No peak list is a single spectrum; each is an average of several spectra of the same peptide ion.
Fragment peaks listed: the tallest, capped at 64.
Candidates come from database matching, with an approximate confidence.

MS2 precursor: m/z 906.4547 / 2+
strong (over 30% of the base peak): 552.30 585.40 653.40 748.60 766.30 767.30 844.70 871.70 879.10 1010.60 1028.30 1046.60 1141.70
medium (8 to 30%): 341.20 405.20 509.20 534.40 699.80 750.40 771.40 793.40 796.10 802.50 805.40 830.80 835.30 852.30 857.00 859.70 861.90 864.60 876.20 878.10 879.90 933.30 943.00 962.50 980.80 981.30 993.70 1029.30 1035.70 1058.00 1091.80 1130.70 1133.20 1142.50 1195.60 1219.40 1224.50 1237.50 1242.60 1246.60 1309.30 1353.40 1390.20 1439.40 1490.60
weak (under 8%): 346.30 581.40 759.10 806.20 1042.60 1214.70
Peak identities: y3 +TER = 405.20; y4 +F = 552.30; y5 +T = 653.40; y6 +L = 766.30; y8 +TI = 980.80; y10 +EQ = 1237.50; b9 = 933.30; b10 +I = 1046.60; y4-18 = 534.40; y8-18 = 962.50; b11-18 = 1141.70; b12-18 = 1242.60; y6 isotope = 767.30; b11-18 isotope = 1142.50
Peptide: ASITSDEQTILTFTER, very strong, 99%
PTMs: none | Theoretical neutral mass: 1810.8949 Da | Matched intensity: 33% | Bond coverage: 7 of 15 | Residues whose order the peaks leave open: A1-D6, E7-Q8, T14-R16

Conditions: The biological source of the sample is Schizosaccharomyces pombe. The spectra were recorded with CID fragmentation. Fragment m/z values are accurate only to about 0.5.